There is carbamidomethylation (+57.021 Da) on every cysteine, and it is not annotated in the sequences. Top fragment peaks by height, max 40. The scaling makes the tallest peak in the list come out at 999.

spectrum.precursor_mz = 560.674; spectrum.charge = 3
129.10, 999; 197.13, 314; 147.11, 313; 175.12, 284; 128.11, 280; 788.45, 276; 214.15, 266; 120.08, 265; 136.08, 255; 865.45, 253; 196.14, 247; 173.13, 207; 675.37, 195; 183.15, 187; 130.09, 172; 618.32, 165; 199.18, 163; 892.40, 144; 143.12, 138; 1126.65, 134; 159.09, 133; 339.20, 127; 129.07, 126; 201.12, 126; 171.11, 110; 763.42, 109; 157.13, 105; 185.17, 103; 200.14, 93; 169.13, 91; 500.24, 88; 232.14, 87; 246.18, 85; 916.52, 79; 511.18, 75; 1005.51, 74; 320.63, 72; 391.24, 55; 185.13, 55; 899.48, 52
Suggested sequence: QILAKPIQLSDQVVK
Confidence in the match: very strong, 99%
Other candidates: -
Share of listed intensity explained: 40%
Cleavages seen: 7 of 14
Neutral mass: 1679.000 Da
Residues the ladder does not order: Q1-K5, P6-I7, S10-Q12
Marked peaks:
129.10 → y1-H2O
130.09 → y1-NH3
147.11 → y1
173.13 → y3(2+)
214.15 → a2
246.18 → y2
339.20 → int(PIQ)
675.37 → y6
788.45 → y7
916.52 → y8
1126.65 → y10

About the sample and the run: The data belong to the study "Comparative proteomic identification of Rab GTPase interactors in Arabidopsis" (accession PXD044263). Organism(s): Arabidopsis thaliana. Conditions of this sample: strain: Col-0; material: roots; treatment: naphthyl acetic acid; dose: 5 µM; time: 3 days after treatment (17 days growth); medium: 0.3x Murashige and Skoog, 1% sucrose, liquid; extract: anti-GFP co-immunoprecipitation of crosslinked microsomes. Digestion was done with trypsin. The mass spectrometer was Q Exactive.